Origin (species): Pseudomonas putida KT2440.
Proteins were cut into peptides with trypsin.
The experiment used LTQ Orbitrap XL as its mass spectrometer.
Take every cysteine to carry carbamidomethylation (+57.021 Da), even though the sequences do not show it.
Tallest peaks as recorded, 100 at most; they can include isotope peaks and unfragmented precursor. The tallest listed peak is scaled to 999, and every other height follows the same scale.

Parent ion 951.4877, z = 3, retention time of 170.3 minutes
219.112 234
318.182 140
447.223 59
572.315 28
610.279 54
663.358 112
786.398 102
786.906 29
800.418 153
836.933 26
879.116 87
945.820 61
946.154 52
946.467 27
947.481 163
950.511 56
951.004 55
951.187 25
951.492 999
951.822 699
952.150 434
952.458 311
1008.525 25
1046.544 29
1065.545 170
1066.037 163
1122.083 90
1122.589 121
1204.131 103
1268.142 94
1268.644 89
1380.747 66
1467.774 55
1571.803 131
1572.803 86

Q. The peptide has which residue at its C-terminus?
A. Arginine (R).

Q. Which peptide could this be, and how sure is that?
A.
1) AFVEYLNTNKTPVNSQVFHFNVQR | 0.99

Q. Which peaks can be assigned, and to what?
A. 219.112 (b2); 318.182 (b3); 447.223 (b4); 610.279 (b5); 663.358 (y5); 786.398 (y13^2+); 786.906 (y13^2+ iso1); 800.418 (y6); 836.933 (y14^2+); 945.820 (precursor-17^3+); 946.154 (precursor-17^3+ iso1); 947.481 (y7); 951.492 (precursor^3+); 951.822 (precursor^3+ iso1); 952.150 (precursor^3+ iso2); 1008.525 (y17^2+); 1046.544 (y8); 1065.545 (y18^2+); 1122.083 (y19^2+); 1122.589 (y19^2+ iso1); 1268.142 (y21^2+); 1268.644 (y21^2+ iso1); 1571.803 (y13); 1572.803 (y13 iso1)

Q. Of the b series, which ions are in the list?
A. b2, b3, b4 and b5.

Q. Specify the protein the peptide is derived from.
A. DNA gyrase subunit B (gyrB, Q88RW6), residues 225 to 248.

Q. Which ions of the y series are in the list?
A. y5, y6, y7, y8, y13, y14, y17, y18, y19 and y21.